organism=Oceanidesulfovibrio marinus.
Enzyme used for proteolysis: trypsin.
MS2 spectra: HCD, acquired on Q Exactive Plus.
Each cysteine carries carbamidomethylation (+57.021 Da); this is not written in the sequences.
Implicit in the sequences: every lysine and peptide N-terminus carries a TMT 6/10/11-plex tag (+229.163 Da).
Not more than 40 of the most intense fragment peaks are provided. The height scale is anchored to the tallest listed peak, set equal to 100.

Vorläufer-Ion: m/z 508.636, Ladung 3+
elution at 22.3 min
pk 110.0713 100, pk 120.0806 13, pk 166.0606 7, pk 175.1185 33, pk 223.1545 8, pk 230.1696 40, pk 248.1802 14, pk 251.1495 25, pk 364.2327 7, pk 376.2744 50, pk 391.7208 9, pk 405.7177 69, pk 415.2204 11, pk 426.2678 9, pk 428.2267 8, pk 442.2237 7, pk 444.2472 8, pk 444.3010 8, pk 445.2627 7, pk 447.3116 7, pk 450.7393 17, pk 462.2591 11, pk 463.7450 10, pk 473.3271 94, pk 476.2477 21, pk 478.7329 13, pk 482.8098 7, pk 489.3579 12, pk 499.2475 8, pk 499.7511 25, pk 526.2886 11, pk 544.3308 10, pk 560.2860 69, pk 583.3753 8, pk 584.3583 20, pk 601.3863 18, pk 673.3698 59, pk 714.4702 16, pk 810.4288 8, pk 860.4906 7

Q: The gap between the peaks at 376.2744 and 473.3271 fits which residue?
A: The difference is 97.0527, which corresponds to proline (P), residue mass 97.0528.

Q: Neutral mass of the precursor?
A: 1522.886 Da; that is (m/z − 1.00728) times 3.

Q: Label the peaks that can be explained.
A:
376.2744 y1 +K
473.3271 y2 +P
601.3863 y3 +Q
714.4702 y4 +I
426.2678 y5^2+ +H
482.8098 y6^2+ +I
445.2627 b3 +GAS
560.2860 b4 +D
673.3698 b5 +I
810.4288 b6 +H
405.7177 b6^2+
462.2591 b7^2+ +I
526.2886 b8^2+ +Q
583.3753 y3-H2O
584.3583 y3-NH3
223.1545 internal IH-CO
251.1495 internal IH
364.2327 internal IHI
110.0713 imm. H
230.1696 tag ion

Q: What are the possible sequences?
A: GASDIHIQPK
Assignment confidence: 99%